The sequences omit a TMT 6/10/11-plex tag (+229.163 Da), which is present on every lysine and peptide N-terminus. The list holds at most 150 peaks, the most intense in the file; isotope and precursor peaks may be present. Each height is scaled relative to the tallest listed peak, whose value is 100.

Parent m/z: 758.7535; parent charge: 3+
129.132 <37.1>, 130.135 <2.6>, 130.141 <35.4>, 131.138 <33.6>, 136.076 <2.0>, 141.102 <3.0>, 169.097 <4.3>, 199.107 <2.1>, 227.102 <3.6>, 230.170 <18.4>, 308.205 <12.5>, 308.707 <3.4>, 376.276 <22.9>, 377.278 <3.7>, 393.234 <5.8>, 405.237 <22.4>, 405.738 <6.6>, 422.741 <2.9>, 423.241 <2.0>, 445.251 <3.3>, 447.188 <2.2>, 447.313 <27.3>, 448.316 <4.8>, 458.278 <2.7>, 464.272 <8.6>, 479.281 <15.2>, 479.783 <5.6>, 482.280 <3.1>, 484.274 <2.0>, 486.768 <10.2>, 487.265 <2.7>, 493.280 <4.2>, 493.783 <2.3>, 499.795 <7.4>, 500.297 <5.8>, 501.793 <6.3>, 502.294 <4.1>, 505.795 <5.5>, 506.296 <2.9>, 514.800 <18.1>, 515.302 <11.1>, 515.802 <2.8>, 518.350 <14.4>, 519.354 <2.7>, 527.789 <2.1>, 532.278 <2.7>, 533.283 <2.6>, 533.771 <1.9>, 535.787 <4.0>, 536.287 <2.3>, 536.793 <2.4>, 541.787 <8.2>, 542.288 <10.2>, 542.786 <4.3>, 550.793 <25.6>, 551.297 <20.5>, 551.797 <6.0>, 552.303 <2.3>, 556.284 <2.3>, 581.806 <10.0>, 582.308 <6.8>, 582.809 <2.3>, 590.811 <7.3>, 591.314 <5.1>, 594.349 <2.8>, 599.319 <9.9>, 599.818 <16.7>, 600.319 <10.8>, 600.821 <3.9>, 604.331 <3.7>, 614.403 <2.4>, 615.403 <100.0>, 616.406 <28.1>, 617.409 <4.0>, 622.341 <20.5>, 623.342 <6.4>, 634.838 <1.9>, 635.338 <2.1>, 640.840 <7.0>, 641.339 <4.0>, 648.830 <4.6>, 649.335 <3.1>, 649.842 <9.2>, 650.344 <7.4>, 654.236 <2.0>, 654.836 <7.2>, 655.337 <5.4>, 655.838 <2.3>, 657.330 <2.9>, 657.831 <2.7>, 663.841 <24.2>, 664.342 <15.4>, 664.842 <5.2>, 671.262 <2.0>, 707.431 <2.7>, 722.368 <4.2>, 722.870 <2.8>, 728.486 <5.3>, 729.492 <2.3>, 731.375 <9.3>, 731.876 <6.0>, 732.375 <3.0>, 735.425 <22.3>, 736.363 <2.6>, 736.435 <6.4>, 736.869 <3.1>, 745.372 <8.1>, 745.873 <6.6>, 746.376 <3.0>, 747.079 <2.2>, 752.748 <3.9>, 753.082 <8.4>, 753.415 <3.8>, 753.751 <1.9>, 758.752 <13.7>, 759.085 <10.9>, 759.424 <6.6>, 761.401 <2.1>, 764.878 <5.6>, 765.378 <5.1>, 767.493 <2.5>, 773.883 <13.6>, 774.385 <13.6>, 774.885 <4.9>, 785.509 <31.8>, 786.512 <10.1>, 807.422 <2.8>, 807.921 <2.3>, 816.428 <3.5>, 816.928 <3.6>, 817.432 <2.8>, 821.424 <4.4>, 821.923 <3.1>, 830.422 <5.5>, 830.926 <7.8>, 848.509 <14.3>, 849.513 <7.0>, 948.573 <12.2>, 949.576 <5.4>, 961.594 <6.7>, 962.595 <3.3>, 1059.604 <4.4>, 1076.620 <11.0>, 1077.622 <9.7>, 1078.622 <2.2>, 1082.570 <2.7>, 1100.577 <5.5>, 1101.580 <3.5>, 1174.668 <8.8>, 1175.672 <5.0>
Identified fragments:
- 376.276: y1 +K
- 447.313: y2 +A
- 518.350: y3 +A
- 615.403: y4 +P
- 308.205: y4^2
- 728.486: y5 +L
- 785.509: y6 +G
- 948.573: y7 +Y
- 1174.668: y9 +PE
- 657.330: y10^2 +D[Cation:Al]
- 393.234: b1 +Y
- 464.272: b2 +A
- 622.341: b4 +SA
- 735.425: b5 +I
- 848.509: b6 +L
- 961.594: b7 +L
- 1100.577: b8 +D[Cation:Al]
- 1059.604: y8-H2O
- 604.331: b4-H2O
- 1082.570: b8-H2O
- 594.349: a4
- 707.431: a5
- 752.748: precursor-H2O^3
- 753.082: precursor-NH3^3
- 758.752: precursor^3
- 141.102: int. PA-CO
- 169.097: int. PA
- 199.107: int. PE-CO
- 227.102: int. PE
- 447.188: int. PEYG
- 136.076: immonium Y
- 230.170: tag ion
- 129.132: reporter ion
- 130.135: reporter ion
- 130.141: reporter ion
- 131.138: reporter ion
- 308.707: y4^2 13C
- 377.278: y1 13C
- 448.316: y2 13C
- 519.354: y3 13C
- 616.406: y4 13C
- 617.409: y4 13C2
- 623.342: b4 13C
- 657.831: y10^2 13C
- 729.492: y5 13C
- 753.415: precursor-NH3^3 13C
- 753.751: precursor-NH3^3 13C2
- 759.085: precursor^3 13C
- 759.424: precursor^3 13C2
- 786.512: y6 13C
- 849.513: b6 13C
- 949.576: y7 13C
- 962.595: b7 13C
- 1101.580: b8 13C
- 1175.672: y9 13C
Suggested sequence: YASAILLDPEYGLPAAK with an aluminium ion in place of three protons (+23.958 Da) (unlocalised)
Conf.: fairly high, 90%
Organism: Lacticaseibacillus rhamnosus
Observed mass: 2273.239 Da

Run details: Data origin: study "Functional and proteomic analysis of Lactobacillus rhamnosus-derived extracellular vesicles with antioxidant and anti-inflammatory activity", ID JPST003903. Organism of origin: Lacticaseibacillus rhamnosus. Digestion was done with trypsin. Fragmentation was done with HCD.